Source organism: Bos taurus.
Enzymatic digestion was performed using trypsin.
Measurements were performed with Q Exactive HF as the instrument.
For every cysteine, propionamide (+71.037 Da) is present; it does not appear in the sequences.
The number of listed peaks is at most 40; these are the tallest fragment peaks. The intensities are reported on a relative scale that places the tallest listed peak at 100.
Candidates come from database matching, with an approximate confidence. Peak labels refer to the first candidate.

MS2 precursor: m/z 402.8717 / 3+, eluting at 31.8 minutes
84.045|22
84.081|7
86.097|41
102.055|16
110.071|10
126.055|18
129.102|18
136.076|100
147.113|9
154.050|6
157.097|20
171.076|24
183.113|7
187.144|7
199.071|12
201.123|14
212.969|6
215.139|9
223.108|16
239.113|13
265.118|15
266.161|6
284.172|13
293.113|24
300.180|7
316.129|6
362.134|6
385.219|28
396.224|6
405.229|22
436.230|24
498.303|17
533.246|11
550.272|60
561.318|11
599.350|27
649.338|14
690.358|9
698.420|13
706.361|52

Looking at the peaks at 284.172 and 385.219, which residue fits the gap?
Measured gap 101.047 versus residue mass 101.048: a match to threonine (T).

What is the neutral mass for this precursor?
First m/z − 1.00728, then × 3: 1205.593 Da.

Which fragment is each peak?
E-H2O immonium	84.045
K-NH3 immonium	84.081
L/I immonium	86.097
a1	102.055
H immonium	110.071
y1-H2O	129.102
Y immonium	136.076
y1	147.113
int(VT-H2O)	183.113
int(TL-CO)	187.144
b2-H2O	199.071
int(VT)	201.123
int(TL)	215.139
int(TH)	239.113
int(YE-CO)	265.118
y2-H2O	266.161
y2	284.172
int(YE)	293.113
y5(2+)	300.180
b3-H2O	362.134
y3	385.219
y7-H2O(2+)	405.229
y4	498.303
y5	599.350
y6	698.420

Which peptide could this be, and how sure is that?
ESYEVTLTHK, probability 0.99
Probable second peptide in the scan: VGVNGFGR [z=2] - b2 157.097, y4 436.230, y5 550.272, y6 649.338, y7 706.361